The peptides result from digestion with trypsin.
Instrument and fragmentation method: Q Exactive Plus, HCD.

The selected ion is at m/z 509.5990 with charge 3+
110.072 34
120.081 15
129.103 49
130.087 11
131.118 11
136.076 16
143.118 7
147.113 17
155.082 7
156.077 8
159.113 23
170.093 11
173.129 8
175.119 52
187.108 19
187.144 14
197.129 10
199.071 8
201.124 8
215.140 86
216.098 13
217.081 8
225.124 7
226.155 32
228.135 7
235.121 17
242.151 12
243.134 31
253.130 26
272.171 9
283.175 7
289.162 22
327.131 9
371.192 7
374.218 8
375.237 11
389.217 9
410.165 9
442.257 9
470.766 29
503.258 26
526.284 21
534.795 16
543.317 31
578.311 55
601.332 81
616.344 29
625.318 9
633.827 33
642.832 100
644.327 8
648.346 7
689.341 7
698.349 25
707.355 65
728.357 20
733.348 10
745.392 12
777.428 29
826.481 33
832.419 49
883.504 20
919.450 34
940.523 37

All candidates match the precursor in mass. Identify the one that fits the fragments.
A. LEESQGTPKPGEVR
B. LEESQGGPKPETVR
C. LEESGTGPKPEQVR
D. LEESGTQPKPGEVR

B

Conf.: firm, 99%
Ions assigned: 155.082 is internal-GP | 173.129 is internal-TV-CO | 175.119 is y1 | 199.071 is internal-ES-H2O | 201.124 is internal-TV | 215.140 is a2 | 216.098 is internal-SQ | 217.081 is internal-ES | 225.124 is b2-H2O | 226.155 is internal-PK | 243.134 is b2 | 283.175 is internal-GPK | 375.237 is y3 | 442.257 is y8(2+) | 470.766 is y9(2+) | 503.258 is b10-H2O(2+) | 526.284 is y10-NH3(2+) | 534.795 is y10(2+) | 578.311 is y11(2+) | 601.332 is y5 | 633.827 is y12-H2O(2+) | 642.832 is y12(2+) | 698.349 is y13-H2O(2+) | 707.355 is y13(2+) | 826.481 is y7 | 883.504 is y8 | 940.523 is y9